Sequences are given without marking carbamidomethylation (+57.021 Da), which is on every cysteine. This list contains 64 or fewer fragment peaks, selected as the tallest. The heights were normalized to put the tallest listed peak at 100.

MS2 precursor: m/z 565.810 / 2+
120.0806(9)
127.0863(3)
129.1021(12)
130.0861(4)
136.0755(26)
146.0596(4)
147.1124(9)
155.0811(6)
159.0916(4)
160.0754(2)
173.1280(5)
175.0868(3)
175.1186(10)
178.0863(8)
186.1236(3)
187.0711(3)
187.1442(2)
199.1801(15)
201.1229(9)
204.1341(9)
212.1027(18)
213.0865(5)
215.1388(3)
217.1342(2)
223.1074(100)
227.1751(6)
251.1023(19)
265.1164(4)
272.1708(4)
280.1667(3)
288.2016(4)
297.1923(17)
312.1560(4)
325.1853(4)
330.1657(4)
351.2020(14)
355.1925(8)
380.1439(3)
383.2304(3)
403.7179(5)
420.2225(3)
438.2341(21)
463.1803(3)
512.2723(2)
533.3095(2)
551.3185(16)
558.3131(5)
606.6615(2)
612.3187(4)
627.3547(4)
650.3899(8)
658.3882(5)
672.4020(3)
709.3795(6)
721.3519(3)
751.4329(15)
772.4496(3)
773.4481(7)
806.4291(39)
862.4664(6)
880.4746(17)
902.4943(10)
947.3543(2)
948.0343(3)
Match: GPGLPPPWGPR [0.99]
Modified residues: none
Chemical formula: C54H79N15O12
Explained intensity: 24%
Backbone bonds with an ion: 7 of 10
Taxon: Homo sapiens
Fragment annotation:
175.1186  y1
272.1708  y2
612.3187  y5
709.3795  y6
355.1925  y6(2+)
806.4291  y7
403.7179  y7(2+)
155.0811  b2
212.1027  b3
325.1853  b4
902.4943  y8-NH3
127.0863  a2
297.1923  a4
159.0916  imm. W
Likely also present: SYETVLSFGK [z=2] - y1 147.1124, y2 204.1341, b2 251.1023, y3 351.2020, b3 380.1439, y4 438.2341, y5 551.3185, y6 650.3899, y7 751.4329, y8 880.4746

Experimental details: The sample was prepared from Homo sapiens. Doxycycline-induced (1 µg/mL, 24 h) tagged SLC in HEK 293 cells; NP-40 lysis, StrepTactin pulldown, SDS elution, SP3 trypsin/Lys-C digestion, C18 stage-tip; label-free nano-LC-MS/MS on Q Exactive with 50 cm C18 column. Experimental condition: strain: HEK 293 Jump In T-REx; material: cells; genotype: overexpression of strep-HA-tagged SLC15A3; treatment: doxycycline induction; dose: 1 µg/mL doxycycline; time: 24 h induction; medium: high-glucose DMEM with 10% FBS; extract: StrepTactin affinity purification. Digestion protease: trypsin. Which instrument and fragmentation? Q Exactive and HCD.